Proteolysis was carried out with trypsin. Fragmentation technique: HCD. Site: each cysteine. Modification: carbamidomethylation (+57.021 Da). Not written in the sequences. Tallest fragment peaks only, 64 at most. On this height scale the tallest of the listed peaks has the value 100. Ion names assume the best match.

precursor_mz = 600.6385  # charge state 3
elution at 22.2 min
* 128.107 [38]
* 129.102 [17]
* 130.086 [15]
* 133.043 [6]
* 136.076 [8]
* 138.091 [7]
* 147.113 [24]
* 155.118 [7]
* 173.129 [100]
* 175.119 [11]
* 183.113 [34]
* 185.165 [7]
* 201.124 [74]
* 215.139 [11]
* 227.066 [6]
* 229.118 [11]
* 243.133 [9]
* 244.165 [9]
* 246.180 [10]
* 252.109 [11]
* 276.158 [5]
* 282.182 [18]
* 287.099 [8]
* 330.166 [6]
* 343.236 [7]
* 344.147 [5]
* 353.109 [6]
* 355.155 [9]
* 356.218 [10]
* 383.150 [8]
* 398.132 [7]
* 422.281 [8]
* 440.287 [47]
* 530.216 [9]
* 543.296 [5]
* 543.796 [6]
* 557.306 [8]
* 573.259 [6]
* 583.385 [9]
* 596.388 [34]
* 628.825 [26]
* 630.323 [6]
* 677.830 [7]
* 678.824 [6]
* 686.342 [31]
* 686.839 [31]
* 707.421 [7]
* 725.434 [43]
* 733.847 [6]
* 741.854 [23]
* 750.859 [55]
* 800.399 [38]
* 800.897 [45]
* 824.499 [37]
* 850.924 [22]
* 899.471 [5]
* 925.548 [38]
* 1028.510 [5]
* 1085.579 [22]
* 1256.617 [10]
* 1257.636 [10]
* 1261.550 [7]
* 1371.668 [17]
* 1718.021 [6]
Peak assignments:
173.129  a2
201.124  b2
750.859  y13^2
440.287  y4
800.897  y14^2 isotope
725.434  y6
800.399  y14^2
925.548  y8
824.499  y7
596.388  y5
183.113  b2-H2O
686.839  y12^2 isotope
686.342  y12^2
628.825  y11^2
147.113  y1
741.854  y13-H2O^2
1085.579  y9
850.924  y15^2
282.182  b3-H2O
1371.668  y12
129.102  y1-H2O
130.086  y1-NH3
229.118  internal VE
246.180  y2
287.099  internal DGN
707.421  y6-H2O
343.236  y3
677.830  y12-NH3^2
133.043  immonium C(cam)
543.796  y9^2 isotope
330.166  internal TVE
543.296  y9^2
344.147  internal VED
Suggested sequence: VTVEDGNCTVERPPVK
Conf.: high
Runners-up: none
Molecular formula: C75H126N22O27S
Theoretical neutral mass: 1798.8883 Da
Precursor mass error: +3.0 ppm
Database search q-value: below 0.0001
Measured neutral mass: 1798.894 Da
Residues the ladder does not order: G6-N7